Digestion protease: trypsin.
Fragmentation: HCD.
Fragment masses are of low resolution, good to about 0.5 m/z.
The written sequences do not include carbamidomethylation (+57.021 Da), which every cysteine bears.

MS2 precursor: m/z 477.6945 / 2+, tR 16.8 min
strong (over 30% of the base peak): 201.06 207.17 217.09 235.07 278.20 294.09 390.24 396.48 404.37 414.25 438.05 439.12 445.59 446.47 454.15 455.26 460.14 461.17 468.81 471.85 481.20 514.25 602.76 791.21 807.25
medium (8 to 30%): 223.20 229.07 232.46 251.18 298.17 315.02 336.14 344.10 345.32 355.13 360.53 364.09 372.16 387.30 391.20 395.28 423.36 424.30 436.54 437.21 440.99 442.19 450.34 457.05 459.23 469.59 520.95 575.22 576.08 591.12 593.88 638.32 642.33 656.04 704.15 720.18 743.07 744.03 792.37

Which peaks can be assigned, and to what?
* 207.17 = a2
* 217.09 = b2-18
* 235.07 = b2
* 294.09 = y2
* 336.14 = a3
* 364.09 = b3
* 404.37 = y6^2
* 454.15 = y3
* 468.81 = prec-18^2
* 591.12 = y4
* 720.18 = y5
* 807.25 = y6

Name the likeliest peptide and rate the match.
FSEHCM[+15.9949]K - 0.99

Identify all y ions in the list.
y2, y3, y4, y5 and y6.

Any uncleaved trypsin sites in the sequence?
No.

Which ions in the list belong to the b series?
b2 and b3.